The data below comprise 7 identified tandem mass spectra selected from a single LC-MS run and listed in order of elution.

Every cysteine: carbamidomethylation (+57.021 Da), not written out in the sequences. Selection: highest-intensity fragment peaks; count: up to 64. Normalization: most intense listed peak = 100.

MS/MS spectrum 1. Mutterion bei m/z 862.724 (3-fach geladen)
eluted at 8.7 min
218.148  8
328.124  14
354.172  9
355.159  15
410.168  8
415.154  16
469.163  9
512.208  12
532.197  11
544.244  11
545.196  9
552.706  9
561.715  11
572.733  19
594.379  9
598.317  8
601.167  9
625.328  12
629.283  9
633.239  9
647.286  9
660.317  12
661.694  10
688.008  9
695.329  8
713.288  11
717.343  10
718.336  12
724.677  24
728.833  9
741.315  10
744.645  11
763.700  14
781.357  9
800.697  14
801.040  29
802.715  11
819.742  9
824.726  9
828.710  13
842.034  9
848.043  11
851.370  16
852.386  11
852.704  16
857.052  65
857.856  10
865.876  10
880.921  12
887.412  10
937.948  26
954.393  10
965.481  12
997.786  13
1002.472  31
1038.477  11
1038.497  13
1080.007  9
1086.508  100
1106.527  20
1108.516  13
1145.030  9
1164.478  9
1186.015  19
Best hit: DANNPAENGDAKTDQAQKAEGAGDAK
Confidence: 90%
Not ruled out: n/a
Bond coverage: 9 of 25
Identified fragments:
218.148  8 <y2>
328.124  14 <?>
354.172  9 <?>
355.159  15 <?>
410.168  8 <?>
415.154  16 <b4>
469.163  9 <?>
512.208  12 <b5>
532.197  11 <?>
544.244  11 <?>
545.196  9 <?>
552.706  9 <?>
561.715  11 <?>
572.733  19 <?>
594.379  9 <?>
598.317  8 <?>
601.167  9 <?>
625.328  12 <?>
629.283  9 <y7-H2O>
633.239  9 <?>
647.286  9 <?>
660.317  12 <?>
661.694  10 <?>
688.008  9 <?>
695.329  8 <y14++>
713.288  11 <?>
717.343  10 <?>
718.336  12 <y8>
724.677  24 <?>
728.833  9 <?>
741.315  10 <?>
744.645  11 <?>
763.700  14 <?>
781.357  9 <?>
800.697  14 <y24+++>
801.040  29 <?>
802.715  11 <?>
819.742  9 <?>
824.726  9 <?>
828.710  13 <?>
842.034  9 <?>
848.043  11 <?>
851.370  16 <?>
852.386  11 <?>
852.704  16 <?>
857.052  65 <precursor-NH3+++>
857.856  10 <?>
865.876  10 <?>
880.921  12 <y18++>
887.412  10 <?>
937.948  26 <y19++>
954.393  10 <?>
965.481  12 <?>
997.786  13 <?>
1002.472  31 <y20++>
1038.477  11 <?>
1038.497  13 <?>
1080.007  9 <?>
1086.508  100 <y22++>
1106.527  20 <?>
1108.516  13 <?>
1145.030  9 <?>
1164.478  9 <?>
1186.015  19 <?>

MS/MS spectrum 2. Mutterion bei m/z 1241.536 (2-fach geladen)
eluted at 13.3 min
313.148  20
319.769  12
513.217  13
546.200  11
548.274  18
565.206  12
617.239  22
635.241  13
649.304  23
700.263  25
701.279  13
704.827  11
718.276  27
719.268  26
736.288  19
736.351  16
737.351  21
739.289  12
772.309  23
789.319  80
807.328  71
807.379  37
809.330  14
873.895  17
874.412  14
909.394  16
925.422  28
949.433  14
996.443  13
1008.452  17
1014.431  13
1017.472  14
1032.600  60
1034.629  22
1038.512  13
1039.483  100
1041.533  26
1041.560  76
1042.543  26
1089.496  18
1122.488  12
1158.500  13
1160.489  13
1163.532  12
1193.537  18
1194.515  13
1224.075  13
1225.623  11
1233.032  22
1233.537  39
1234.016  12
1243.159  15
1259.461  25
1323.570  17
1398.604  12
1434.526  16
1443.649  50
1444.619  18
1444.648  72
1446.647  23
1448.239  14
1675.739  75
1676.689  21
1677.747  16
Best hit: SCTQSATAPQQEADAEASTETGNK
Confidence: 90%
Not ruled out: n/a
Bond coverage: 10 of 23
Identified fragments:
313.148  20 <?>
319.769  12 <?>
513.217  13 <?>
546.200  11 <b5-H2O>
548.274  18 <y5>
565.206  12 <?>
617.239  22 <b6-H2O>
635.241  13 <b6>
649.304  23 <y6>
700.263  25 <?>
701.279  13 <?>
704.827  11 <?>
718.276  27 <b7-H2O>
719.268  26 <b7-NH3>
736.288  19 <b7>
736.351  16 <y7>
737.351  21 <?>
739.289  12 <?>
772.309  23 <?>
789.319  80 <b8-H2O>
807.328  71 <b8>
807.379  37 <y8>
809.330  14 <?>
873.895  17 <y17++>
874.412  14 <?>
909.394  16 <?>
925.422  28 <?>
949.433  14 <?>
996.443  13 <?>
1008.452  17 <?>
1014.431  13 <b10-H2O>
1017.472  14 <?>
1032.600  60 <?>
1034.629  22 <?>
1038.512  13 <?>
1039.483  100 <?>
1041.533  26 <?>
1041.560  76 <?>
1042.543  26 <?>
1089.496  18 <?>
1122.488  12 <y11>
1158.500  13 <?>
1160.489  13 <b11>
1163.532  12 <?>
1193.537  18 <y12>
1194.515  13 <?>
1224.075  13 <?>
1225.623  11 <?>
1233.032  22 <precursor-NH3++>
1233.537  39 <precursor-NH3++ iso1>
1234.016  12 <?>
1243.159  15 <?>
1259.461  25 <?>
1323.570  17 <?>
1398.604  12 <?>
1434.526  16 <?>
1443.649  50 <?>
1444.619  18 <?>
1444.648  72 <?>
1446.647  23 <?>
1448.239  14 <?>
1675.739  75 <y16>
1676.689  21 <?>
1677.747  16 <?>

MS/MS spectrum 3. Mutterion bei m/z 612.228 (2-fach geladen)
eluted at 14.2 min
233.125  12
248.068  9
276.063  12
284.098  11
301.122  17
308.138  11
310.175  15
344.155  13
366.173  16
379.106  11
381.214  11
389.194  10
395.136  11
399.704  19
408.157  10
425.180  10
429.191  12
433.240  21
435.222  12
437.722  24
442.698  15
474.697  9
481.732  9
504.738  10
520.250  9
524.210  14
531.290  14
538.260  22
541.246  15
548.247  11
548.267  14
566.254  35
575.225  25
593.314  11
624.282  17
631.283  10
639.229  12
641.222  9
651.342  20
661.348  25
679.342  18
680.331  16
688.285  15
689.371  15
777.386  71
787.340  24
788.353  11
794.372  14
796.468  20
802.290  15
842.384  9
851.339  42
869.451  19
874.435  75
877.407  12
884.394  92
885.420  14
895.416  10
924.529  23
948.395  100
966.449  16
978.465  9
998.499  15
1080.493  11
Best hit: DCPYM(ox)CAYK
Confidence: 99%
Not ruled out: n/a
Bond coverage: 6 of 8
Identified fragments:
233.125  12 <?>
248.068  9 <a2>
276.063  12 <b2>
284.098  11 <?>
301.122  17 <?>
308.138  11 <?>
310.175  15 <y2>
344.155  13 <?>
366.173  16 <?>
379.106  11 <?>
381.214  11 <y3>
389.194  10 <?>
395.136  11 <?>
399.704  19 <?>
408.157  10 <?>
425.180  10 <?>
429.191  12 <?>
433.240  21 <?>
435.222  12 <?>
437.722  24 <?>
442.698  15 <y7-CH4SO++>
474.697  9 <y7++>
481.732  9 <?>
504.738  10 <?>
520.250  9 <?>
524.210  14 <y4-NH3>
531.290  14 <?>
538.260  22 <?>
541.246  15 <y4>
548.247  11 <?>
548.267  14 <?>
566.254  35 <?>
575.225  25 <?>
593.314  11 <?>
624.282  17 <y5-CH4SO>
631.283  10 <?>
639.229  12 <?>
641.222  9 <?>
651.342  20 <?>
661.348  25 <?>
679.342  18 <?>
680.331  16 <?>
688.285  15 <y5>
689.371  15 <?>
777.386  71 <?>
787.340  24 <y6-CH4SO>
788.353  11 <?>
794.372  14 <?>
796.468  20 <?>
802.290  15 <?>
842.384  9 <?>
851.339  42 <y6>
869.451  19 <?>
874.435  75 <?>
877.407  12 <?>
884.394  92 <y7-CH4SO>
885.420  14 <?>
895.416  10 <?>
924.529  23 <?>
948.395  100 <y7>
966.449  16 <?>
978.465  9 <?>
998.499  15 <?>
1080.493  11 <?>

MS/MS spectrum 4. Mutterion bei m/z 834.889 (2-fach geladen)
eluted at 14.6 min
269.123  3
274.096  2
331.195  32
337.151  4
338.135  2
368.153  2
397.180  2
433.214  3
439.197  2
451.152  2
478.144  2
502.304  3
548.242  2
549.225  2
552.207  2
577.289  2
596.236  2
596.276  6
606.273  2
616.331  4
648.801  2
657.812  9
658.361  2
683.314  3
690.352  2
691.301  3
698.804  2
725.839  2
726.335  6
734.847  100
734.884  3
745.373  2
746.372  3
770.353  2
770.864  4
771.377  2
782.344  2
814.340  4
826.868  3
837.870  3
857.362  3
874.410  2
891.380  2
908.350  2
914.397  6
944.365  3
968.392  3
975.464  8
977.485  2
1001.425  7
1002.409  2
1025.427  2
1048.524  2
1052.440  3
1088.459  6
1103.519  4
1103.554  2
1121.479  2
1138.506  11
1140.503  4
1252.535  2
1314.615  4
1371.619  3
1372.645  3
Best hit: EAPGPNGATEEDGIPSK
Confidence: 99%
Not ruled out: n/a
Bond coverage: 10 of 16
Identified fragments:
269.123  3 <GPN internal>
274.096  2 <?>
331.195  32 <y3>
337.151  4 <b4-H2O>
338.135  2 <?>
368.153  2 <?>
397.180  2 <?>
433.214  3 <?>
439.197  2 <?>
451.152  2 <?>
478.144  2 <?>
502.304  3 <?>
548.242  2 <b6-H2O>
549.225  2 <b6-NH3>
552.207  2 <?>
577.289  2 <?>
596.236  2 <?>
596.276  6 <?>
606.273  2 <?>
616.331  4 <y6>
648.801  2 <y13-H2O++>
657.812  9 <y13++>
658.361  2 <?>
683.314  3 <?>
690.352  2 <?>
691.301  3 <?>
698.804  2 <?>
725.839  2 <y15-H2O++>
726.335  6 <y15-NH3++>
734.847  100 <y15++>
734.884  3 <?>
745.373  2 <y7>
746.372  3 <?>
770.353  2 <y16++>
770.864  4 <?>
771.377  2 <?>
782.344  2 <?>
814.340  4 <?>
826.868  3 <?>
837.870  3 <?>
857.362  3 <?>
874.410  2 <y8>
891.380  2 <?>
908.350  2 <?>
914.397  6 <?>
944.365  3 <?>
968.392  3 <?>
975.464  8 <y9>
977.485  2 <?>
1001.425  7 <?>
1002.409  2 <?>
1025.427  2 <?>
1048.524  2 <?>
1052.440  3 <?>
1088.459  6 <?>
1103.519  4 <y11>
1103.554  2 <?>
1121.479  2 <?>
1138.506  11 <?>
1140.503  4 <?>
1252.535  2 <?>
1314.615  4 <y13>
1371.619  3 <y14>
1372.645  3 <?>

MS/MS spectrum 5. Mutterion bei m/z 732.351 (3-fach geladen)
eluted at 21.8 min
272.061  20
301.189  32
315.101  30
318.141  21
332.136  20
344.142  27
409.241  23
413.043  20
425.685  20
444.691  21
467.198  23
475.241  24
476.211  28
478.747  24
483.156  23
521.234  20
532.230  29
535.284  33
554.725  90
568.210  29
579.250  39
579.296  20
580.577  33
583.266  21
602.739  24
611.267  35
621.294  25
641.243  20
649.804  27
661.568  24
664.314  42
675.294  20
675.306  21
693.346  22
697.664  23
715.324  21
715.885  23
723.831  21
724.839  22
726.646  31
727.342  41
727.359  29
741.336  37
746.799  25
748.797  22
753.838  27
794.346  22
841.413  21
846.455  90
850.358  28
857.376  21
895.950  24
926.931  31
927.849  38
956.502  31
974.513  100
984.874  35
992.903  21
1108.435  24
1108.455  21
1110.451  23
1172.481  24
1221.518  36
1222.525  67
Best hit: SHIHSQCEELQTEVEQLK
Confidence: 90%
Not ruled out: n/a
Bond coverage: 5 of 17
Identified fragments:
272.061  20 <?>
301.189  32 <?>
315.101  30 <?>
318.141  21 <?>
332.136  20 <?>
344.142  27 <?>
409.241  23 <?>
413.043  20 <?>
425.685  20 <b7++>
444.691  21 <?>
467.198  23 <?>
475.241  24 <b4>
476.211  28 <?>
478.747  24 <y8-H2O++>
483.156  23 <?>
521.234  20 <?>
532.230  29 <?>
535.284  33 <?>
554.725  90 <b9++>
568.210  29 <?>
579.250  39 <?>
579.296  20 <?>
580.577  33 <?>
583.266  21 <?>
602.739  24 <?>
611.267  35 <b10++>
621.294  25 <?>
641.243  20 <?>
649.804  27 <?>
661.568  24 <?>
664.314  42 <?>
675.294  20 <b11++>
675.306  21 <?>
693.346  22 <?>
697.664  23 <?>
715.324  21 <?>
715.885  23 <?>
723.831  21 <?>
724.839  22 <?>
726.646  31 <?>
727.342  41 <?>
727.359  29 <?>
741.336  37 <?>
746.799  25 <?>
748.797  22 <?>
753.838  27 <?>
794.346  22 <?>
841.413  21 <?>
846.455  90 <y7>
850.358  28 <b7>
857.376  21 <?>
895.950  24 <?>
926.931  31 <?>
927.849  38 <?>
956.502  31 <y8-H2O>
974.513  100 <y8>
984.874  35 <?>
992.903  21 <?>
1108.435  24 <?>
1108.455  21 <b9>
1110.451  23 <?>
1172.481  24 <?>
1221.518  36 <b10>
1222.525  67 <?>

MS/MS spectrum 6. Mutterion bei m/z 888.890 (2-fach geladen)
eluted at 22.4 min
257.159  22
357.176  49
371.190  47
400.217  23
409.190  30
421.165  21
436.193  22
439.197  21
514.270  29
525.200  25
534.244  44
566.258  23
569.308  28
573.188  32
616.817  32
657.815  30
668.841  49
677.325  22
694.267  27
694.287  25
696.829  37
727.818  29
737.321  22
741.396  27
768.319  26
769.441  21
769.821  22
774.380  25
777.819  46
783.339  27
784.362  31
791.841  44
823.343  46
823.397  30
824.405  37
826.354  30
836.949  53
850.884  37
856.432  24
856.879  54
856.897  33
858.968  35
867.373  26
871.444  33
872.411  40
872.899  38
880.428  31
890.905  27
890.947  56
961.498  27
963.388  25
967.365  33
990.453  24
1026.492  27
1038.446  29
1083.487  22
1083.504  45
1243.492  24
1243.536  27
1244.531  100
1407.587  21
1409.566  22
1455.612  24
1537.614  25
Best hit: IQEYCYDNIHFM(ox)K
Confidence: 90%
Not ruled out: n/a
Bond coverage: 4 of 12
Identified fragments:
257.159  22 <?>
357.176  49 <?>
371.190  47 <b3>
400.217  23 <?>
409.190  30 <?>
421.165  21 <?>
436.193  22 <?>
439.197  21 <?>
514.270  29 <?>
525.200  25 <?>
534.244  44 <?>
566.258  23 <?>
569.308  28 <?>
573.188  32 <?>
616.817  32 <?>
657.815  30 <?>
668.841  49 <?>
677.325  22 <?>
694.267  27 <?>
694.287  25 <b5>
696.829  37 <?>
727.818  29 <?>
737.321  22 <?>
741.396  27 <?>
768.319  26 <y11++>
769.441  21 <?>
769.821  22 <?>
774.380  25 <?>
777.819  46 <?>
783.339  27 <?>
784.362  31 <?>
791.841  44 <?>
823.343  46 <y12-H2O++>
823.397  30 <?>
824.405  37 <?>
826.354  30 <?>
836.949  53 <?>
850.884  37 <?>
856.432  24 <y7-CH4SO>
856.879  54 <?>
856.897  33 <precursor-CH4SO++>
858.968  35 <?>
867.373  26 <?>
871.444  33 <?>
872.411  40 <?>
872.899  38 <?>
880.428  31 <?>
890.905  27 <?>
890.947  56 <?>
961.498  27 <?>
963.388  25 <?>
967.365  33 <?>
990.453  24 <?>
1026.492  27 <?>
1038.446  29 <?>
1083.487  22 <y8>
1083.504  45 <?>
1243.492  24 <?>
1243.536  27 <y9>
1244.531  100 <?>
1407.587  21 <?>
1409.566  22 <?>
1455.612  24 <?>
1537.614  25 <?>

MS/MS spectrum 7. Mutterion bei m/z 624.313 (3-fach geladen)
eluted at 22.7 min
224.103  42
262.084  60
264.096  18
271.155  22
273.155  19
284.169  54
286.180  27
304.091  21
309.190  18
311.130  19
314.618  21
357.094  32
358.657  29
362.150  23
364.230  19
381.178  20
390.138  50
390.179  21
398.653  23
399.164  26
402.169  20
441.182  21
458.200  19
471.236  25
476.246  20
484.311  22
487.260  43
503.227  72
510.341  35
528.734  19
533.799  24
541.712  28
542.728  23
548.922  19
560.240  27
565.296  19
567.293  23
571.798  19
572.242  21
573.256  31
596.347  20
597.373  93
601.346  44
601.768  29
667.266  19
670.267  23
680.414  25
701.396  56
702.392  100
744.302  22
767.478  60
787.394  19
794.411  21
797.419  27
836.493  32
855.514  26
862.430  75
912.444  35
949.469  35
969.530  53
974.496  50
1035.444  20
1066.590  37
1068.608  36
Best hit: NM(ox)QLSNTPDSGISLLHK
Confidence: 99%
Not ruled out: n/a
Bond coverage: 9 of 16
Identified fragments:
224.103  42 <?>
262.084  60 <b2>
264.096  18 <?>
271.155  22 <?>
273.155  19 <?>
284.169  54 <y2>
286.180  27 <?>
304.091  21 <?>
309.190  18 <?>
311.130  19 <?>
314.618  21 <?>
357.094  32 <?>
358.657  29 <?>
362.150  23 <a3>
364.230  19 <?>
381.178  20 <?>
390.138  50 <b3>
390.179  21 <?>
398.653  23 <?>
399.164  26 <?>
402.169  20 <?>
441.182  21 <?>
458.200  19 <?>
471.236  25 <?>
476.246  20 <?>
484.311  22 <?>
487.260  43 <?>
503.227  72 <b4>
510.341  35 <y4>
528.734  19 <?>
533.799  24 <y10++>
541.712  28 <?>
542.728  23 <?>
548.922  19 <?>
560.240  27 <?>
565.296  19 <?>
567.293  23 <?>
571.798  19 <?>
572.242  21 <b5-H2O>
573.256  31 <?>
596.347  20 <?>
597.373  93 <y5>
601.346  44 <?>
601.768  29 <?>
667.266  19 <?>
670.267  23 <?>
680.414  25 <?>
701.396  56 <?>
702.392  100 <?>
744.302  22 <?>
767.478  60 <y7>
787.394  19 <?>
794.411  21 <?>
797.419  27 <?>
836.493  32 <y8-H2O>
855.514  26 <?>
862.430  75 <?>
912.444  35 <?>
949.469  35 <?>
969.530  53 <y9>
974.496  50 <?>
1035.444  20 <?>
1066.590  37 <y10>
1068.608  36 <?>

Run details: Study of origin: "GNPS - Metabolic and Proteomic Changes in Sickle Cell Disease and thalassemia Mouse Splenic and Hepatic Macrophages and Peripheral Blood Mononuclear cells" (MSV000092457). Source species: Mus musculus. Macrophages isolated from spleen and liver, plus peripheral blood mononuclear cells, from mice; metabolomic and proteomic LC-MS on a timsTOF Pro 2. The sample: material: spleen macrophages; health: beta-thalassemia; genotype: Hbbth3/+ (heterozygous beta1/beta2 globin deletion). Digestion of the proteins employed trypsin. Acquisition instrument: timsTOF Pro 2.